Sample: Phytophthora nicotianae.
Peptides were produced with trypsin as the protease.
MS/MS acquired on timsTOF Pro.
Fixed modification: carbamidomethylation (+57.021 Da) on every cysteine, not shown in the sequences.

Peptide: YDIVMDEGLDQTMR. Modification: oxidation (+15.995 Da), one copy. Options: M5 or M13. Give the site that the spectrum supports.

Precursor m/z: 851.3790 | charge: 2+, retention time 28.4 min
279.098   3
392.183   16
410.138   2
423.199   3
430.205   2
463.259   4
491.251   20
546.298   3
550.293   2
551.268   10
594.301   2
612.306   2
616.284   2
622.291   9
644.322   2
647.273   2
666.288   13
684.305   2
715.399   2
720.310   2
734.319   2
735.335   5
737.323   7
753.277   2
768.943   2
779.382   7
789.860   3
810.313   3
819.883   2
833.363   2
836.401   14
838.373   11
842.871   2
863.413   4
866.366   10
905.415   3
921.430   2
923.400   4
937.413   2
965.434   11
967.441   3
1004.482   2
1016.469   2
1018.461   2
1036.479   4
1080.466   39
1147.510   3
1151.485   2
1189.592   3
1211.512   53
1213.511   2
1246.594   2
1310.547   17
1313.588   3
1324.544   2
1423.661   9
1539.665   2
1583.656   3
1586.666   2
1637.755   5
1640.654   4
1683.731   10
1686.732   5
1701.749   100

The ion evidence from y5 at 666.288, y7 at 836.401 and y9 at 1080.466 matches a modified M13 and not a modification on M5. The location is M13: YDIVMDEGLDQTM(+15.99)R.

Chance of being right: 99%
Peak labels: b2 279.10, b3 392.18, y3 423.20, a4 463.26, b4 491.25, y4 551.27, a5 594.30, b5 622.29, y11-NH3 2+ 647.27, y5 666.29, b6 737.32, y6 779.38, y7 836.40, a7 838.37, precursor-NH3 2+ 842.87, b7 866.37, y8 965.43, y9-CH4SO 1016.47, b9-H2O 1018.46, b9 1036.48, y9 1080.47, y10-CH4SO 1147.51, b10 1151.49, y10 1211.51, y11 1310.55, y12 1423.66, precursor 1701.75